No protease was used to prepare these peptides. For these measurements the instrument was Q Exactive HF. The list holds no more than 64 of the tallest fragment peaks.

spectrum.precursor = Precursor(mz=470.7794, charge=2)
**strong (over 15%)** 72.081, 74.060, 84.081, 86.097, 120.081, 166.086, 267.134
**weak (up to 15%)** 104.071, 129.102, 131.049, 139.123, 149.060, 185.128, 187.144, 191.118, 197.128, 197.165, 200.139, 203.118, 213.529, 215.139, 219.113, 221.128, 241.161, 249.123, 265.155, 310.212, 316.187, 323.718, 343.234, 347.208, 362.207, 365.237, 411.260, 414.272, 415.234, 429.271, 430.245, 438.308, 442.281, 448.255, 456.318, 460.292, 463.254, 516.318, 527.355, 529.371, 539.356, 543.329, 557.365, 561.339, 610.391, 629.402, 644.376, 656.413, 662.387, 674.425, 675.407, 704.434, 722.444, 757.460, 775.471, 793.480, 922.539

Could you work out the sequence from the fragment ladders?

Precursor neutral mass is 939.544 Da (m/z 470.7794, charge state 2+).

y-ion series, C-terminus onward, starting at 19.018 (water plus a proton):
y1 166.086: +147.068 = F
y2 267.134: +101.048 = T
y? 722.444: +455.310 = an unassigned stretch
y? 793.480: +71.036 = A
Step from the last y ion to MH+: 147.07 = F

With a proton (1.007) as the starting point, the b ladder from the N-terminus reads:
b2 219.113: +218.106 = maybe A + F; order not shown
b3 347.208: +128.095 = K
b4 460.292: +113.084 = L/I
b5 561.339: +101.047 = T
b6 674.425: +113.086 = L/I
b7 775.471: +101.046 = T
Step from the final b ion to the whole peptide (MH+ - H2O): 147.07 = F

It matches FAKLTLTF, which is 939.543 Da by calculation. The masses do not tell L from I, so that choice is not read from the ladders.

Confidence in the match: 0.99
Matched peaks:
imm T	74.060
imm K-NH3	84.081
imm L/I	86.097
imm F	120.081
y1	166.086
internal LT-CO	187.144
a2	191.118
internal LT-H2O	197.128
internal AK	200.139
internal LT	215.139
b2	219.113
y2-H2O	249.123
y2	267.134
internal TLT	316.187
internal KLT	343.234
b3	347.208
y3-H2O	362.207
internal AKLT	414.272
internal LTLT	429.271
b4-H2O	442.281
internal KLTL	456.318
b4	460.292
y4-H2O	463.254
b5-H2O	543.329
b5	561.339
b6-H2O	656.413
b6	674.425
y6-H2O	704.434
y6	722.444
b7-H2O	757.460
b7	775.471
y7	793.480